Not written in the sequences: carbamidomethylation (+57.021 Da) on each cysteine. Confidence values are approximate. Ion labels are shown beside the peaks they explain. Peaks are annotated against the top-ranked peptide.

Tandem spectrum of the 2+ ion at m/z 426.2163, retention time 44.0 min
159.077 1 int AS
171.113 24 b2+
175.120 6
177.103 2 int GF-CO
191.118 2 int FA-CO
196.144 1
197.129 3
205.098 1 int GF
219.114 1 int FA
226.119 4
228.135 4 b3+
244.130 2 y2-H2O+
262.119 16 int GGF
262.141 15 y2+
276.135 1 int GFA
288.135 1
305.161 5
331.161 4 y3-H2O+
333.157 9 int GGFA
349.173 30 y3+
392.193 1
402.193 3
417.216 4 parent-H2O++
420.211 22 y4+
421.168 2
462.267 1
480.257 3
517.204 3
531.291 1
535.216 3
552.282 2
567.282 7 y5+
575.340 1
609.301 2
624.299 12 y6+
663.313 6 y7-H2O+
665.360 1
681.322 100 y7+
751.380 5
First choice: GLGGFASDK (prob. 0.99)
PTMs: none | Elemental formula: C37H58N10O13 | Precursor mass error: -0.5 ppm | Share of listed intensity explained: 84% | Bond coverage: 6 of 8 | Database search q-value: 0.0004 | Observed mass: 850.418 Da | Order not fixed by the main ion series: G1-L2, D8-K9

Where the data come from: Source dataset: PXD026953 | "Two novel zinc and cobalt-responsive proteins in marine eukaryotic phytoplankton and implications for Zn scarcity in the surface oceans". Digest: trypsin. Acquired on Q Exactive.